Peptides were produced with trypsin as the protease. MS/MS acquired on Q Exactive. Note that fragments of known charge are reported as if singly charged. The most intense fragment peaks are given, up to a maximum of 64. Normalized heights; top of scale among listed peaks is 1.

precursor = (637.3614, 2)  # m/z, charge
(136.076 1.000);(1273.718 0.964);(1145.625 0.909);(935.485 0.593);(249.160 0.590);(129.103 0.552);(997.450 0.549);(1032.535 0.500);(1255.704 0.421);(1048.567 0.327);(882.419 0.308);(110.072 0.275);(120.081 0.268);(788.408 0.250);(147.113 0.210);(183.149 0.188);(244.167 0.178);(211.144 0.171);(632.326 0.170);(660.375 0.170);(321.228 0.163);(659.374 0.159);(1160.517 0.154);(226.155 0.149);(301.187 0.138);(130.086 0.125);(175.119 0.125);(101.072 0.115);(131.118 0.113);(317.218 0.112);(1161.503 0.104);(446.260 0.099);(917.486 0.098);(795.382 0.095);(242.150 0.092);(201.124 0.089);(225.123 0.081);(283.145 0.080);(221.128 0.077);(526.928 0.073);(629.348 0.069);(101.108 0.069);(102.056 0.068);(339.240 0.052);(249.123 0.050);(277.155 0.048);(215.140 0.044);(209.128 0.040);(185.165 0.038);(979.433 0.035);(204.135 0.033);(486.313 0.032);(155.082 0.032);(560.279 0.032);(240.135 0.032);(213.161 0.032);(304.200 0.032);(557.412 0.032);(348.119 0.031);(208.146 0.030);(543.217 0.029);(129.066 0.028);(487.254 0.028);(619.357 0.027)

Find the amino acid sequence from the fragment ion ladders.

Precursor m/z 637.3614, charge 2+, neutral mass 1272.708 Da.

Starting from water plus a proton (19.018), the y series reads from the C-terminus:
y1 147.113: +128.095 = K
y2 244.167: +97.054 = P
y3 301.187: +57.020 = G
y? 659.374: +358.187 = a gap, not read here
y? 788.408: +129.034 = E
y? 935.485: +147.077 = F
y? 1048.567: +113.082 = L/I
y? 1145.625: +97.058 = P
MH+ minus the last y ion: 128.09 = K

b ladder, read from the N-terminal end, beginning with a proton (1.007):
b2 226.155: +225.148 = a gap that could be K + P
b3 339.240: +113.085 = L/I
b4 486.313: +147.073 = F

These singly charged ions give only part of the sequence: KPLFE{358.187}GPK. L = Leu or Ile.

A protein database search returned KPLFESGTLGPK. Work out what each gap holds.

358.187: SGTL, 358.185 by calculation
The peptide's calculated mass is 1272.708 Da.

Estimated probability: 0.99
Ion assignments: 101.108 [a1], 102.056 [Imm-E], 120.081 [Imm-F], 129.103 [y1-H2O], 130.086 [y1-NH3], 147.113 [y1], 208.146 [b2-H2O], 209.128 [b2-NH3], 226.155 [b2], 244.167 [y2], 301.187 [y3], 321.228 [b3-H2O], 339.240 [b3], 486.313 [b4], 487.254 [int(PLFE)], 659.374 [y7], 788.408 [y8], 935.485 [y9], 1048.567 [y10], 1145.625 [y11], 1273.718 [prec]